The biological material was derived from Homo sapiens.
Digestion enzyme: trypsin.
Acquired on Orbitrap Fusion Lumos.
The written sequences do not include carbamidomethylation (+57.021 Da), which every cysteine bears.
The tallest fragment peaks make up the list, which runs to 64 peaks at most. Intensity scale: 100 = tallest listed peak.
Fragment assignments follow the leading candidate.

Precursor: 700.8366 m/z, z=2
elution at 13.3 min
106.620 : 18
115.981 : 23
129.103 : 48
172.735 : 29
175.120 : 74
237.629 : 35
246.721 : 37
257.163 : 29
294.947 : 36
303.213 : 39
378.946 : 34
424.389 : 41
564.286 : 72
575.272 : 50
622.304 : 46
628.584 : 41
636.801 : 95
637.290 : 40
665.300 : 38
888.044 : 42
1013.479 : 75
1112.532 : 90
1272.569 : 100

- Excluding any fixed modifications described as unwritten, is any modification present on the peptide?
  The answer is no.

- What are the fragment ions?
  175.120 (y1) | 303.213 (y2) | 636.801 (y10^2) | 1013.479 (y8) | 1112.532 (y9) | 1272.569 (y10)

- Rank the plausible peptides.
  KCVDTMAYEKR [99%]

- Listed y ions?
  y1, y2, y8, y9 and y10.